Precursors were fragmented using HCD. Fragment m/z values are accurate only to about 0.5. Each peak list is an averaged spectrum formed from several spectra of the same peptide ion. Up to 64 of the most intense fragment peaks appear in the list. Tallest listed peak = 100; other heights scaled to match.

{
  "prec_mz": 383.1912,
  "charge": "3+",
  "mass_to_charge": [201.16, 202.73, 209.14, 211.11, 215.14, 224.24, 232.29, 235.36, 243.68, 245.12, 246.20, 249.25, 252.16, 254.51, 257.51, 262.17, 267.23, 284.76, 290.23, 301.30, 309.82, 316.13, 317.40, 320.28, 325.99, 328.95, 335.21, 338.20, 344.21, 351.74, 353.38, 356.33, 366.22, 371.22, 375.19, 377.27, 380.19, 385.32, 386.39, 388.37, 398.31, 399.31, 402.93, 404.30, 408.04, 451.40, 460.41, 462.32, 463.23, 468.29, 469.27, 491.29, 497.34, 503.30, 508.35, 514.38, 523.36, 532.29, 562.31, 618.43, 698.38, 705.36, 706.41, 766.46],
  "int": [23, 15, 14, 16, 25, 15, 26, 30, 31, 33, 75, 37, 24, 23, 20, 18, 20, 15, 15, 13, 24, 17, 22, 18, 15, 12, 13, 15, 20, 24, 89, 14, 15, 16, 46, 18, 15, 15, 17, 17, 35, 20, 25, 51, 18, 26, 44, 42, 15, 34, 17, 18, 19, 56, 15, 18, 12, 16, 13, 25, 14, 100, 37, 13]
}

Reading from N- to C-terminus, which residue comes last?
R = arginine.

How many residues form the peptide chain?
Length: 10 residues.

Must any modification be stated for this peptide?
No, none.

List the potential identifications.
EVDVSDKEAR
Estimated probability: 99%

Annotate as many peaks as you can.
201.16 = a_2+; 211.11 = b_2-H2O+; 246.20 = y_2+; 309.82 = y_5++; 316.13 = a_3+; 344.21 = b_3+ or y_6-H2O++; 353.38 = y_6++; 375.19 = y_3+; 402.93 = y_7++; 460.41 = y_8++; 503.30 = y_4+; 705.36 = y_6+; 706.41 = y_6+ isotope

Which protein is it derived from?
tRNA 5-methylaminomethyl-2-thiouridine biosynthesis bifunctional protein MnmC (mnmC, P77182), residues 554 to 563.